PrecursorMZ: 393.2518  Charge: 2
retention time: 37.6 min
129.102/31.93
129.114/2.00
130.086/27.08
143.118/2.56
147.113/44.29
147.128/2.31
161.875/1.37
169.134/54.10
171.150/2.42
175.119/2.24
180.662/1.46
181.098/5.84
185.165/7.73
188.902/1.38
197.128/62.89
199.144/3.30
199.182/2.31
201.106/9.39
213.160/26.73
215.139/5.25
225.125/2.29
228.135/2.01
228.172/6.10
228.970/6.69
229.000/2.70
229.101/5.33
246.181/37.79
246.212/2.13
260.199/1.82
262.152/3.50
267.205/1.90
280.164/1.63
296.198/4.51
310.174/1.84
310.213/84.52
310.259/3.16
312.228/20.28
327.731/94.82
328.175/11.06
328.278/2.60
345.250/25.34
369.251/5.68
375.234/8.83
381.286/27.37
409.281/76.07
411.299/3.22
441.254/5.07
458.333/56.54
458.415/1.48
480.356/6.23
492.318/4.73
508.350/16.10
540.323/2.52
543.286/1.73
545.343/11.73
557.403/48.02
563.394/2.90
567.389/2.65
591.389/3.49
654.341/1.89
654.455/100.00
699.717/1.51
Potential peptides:
- MPVLVVK - 99%
Mods: none
Chemical formula: C37H68N8O8S
Theoretical neutral mass: 784.4881 Da
Precursor error: +1.2 ppm
Matched intensity: 85%
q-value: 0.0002
Assignments:
y1 147.113
y2 246.181
y3 345.250
y4 458.333
y5 557.403
y6 654.455
y6 2+ 327.731
b2 229.101
b4 441.254
b5 540.323
y1-H2O 129.102
y1-NH3 130.086
y2-H2O 228.172
a2 201.106
internal-PV-CO 169.134
internal-VV-CO 171.150
internal-VL-CO 185.165
internal-PV 197.128
internal-VV 199.144
internal-VL 213.160
internal-PVL 310.213
internal-VLV 312.228
internal-PVLV 409.281
internal-VLVV 411.299
internal-PVLVV 508.350

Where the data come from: Digestion: trypsin. The instrument in this experiment was Orbitrap Exploris 480; ions were fragmented by HCD.